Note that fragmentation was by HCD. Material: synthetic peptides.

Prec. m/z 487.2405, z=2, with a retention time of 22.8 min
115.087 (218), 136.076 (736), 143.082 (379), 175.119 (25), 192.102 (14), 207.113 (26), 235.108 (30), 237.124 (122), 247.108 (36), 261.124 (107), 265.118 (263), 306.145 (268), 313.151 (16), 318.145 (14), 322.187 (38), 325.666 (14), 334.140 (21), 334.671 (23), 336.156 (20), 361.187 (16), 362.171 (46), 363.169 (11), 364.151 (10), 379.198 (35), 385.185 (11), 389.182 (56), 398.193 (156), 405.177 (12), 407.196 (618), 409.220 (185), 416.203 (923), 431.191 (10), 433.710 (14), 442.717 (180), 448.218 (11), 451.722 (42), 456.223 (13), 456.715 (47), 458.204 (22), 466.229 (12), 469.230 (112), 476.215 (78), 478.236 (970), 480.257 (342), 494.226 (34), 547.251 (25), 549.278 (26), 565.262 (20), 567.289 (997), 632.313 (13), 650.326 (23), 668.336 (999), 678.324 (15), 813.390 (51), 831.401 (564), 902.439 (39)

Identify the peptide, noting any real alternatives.
AAYTSASFR 0.99

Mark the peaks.
  668.336 y6+
  567.289 y5+
  478.236 parent-H2O++
  416.203 y7++
  136.076 Imm-Y
  407.196 b4+
  831.401 y7+
  143.082 b2+
  480.257 y4+
  306.145 b3+
  265.118 YT internal
  115.087 a2+
  409.220 y3+
  442.717 y8-H2O++
  237.124 YT-CO internal
  476.215 b5-H2O+
  389.182 b4-H2O+
  813.390 y7-H2O+
  451.722 y8++
  902.439 y8+
  322.187 y2+
  247.108 YT-H2O internal
  379.198 a4+
  494.226 b5+
  235.108 AY internal
  207.113 AY-CO internal
  549.278 y5-H2O+
  547.251 b6-H2O+
  175.119 y1+
  650.326 y6-H2O+
  334.671 y6++
  336.156 AYT internal
  565.262 b6+
  318.145 AYT-H2O internal
  325.666 y6-H2O++
  466.229 a5+

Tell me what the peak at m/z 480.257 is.
m/z 480.257 is identified as y4+, representing the last 4 residues (ASFR), charge 1+.